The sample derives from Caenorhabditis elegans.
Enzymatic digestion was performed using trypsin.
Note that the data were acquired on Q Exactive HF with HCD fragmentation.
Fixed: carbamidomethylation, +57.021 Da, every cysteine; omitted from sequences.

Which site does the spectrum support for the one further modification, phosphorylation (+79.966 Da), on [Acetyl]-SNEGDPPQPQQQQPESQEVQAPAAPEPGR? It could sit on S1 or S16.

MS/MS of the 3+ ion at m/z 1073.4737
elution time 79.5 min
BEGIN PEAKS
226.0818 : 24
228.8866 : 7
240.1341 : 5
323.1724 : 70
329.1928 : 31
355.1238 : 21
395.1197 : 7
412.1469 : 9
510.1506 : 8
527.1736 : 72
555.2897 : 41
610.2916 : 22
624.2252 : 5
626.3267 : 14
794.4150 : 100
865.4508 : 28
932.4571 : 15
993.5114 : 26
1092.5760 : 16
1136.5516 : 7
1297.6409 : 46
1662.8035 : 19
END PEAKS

Ion evidence (y21++ at 1136.5516, y24++ at 1297.6409 and y16 at 1662.8035) fits S1, not S16. S1 is the site: [Acetyl]-S[Phospho]NEGDPPQPQQQQPESQEVQAPAAPEPGR.

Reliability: 0.99
Fragment annotation:
226.0818	b2-H3PO4
240.1341	internal-APA
323.1724	internal-PPQ
329.1928	y3
355.1238	b3-H3PO4
412.1469	b4-H3PO4
527.1736	b5-H3PO4
555.2897	y5
610.2916	internal-PQQQQ
624.2252	b6-H3PO4
626.3267	y6
794.4150	y8
865.4508	y9
993.5114	y10
1092.5760	y11
1136.5516	y21++
1297.6409	y24++
1662.8035	y16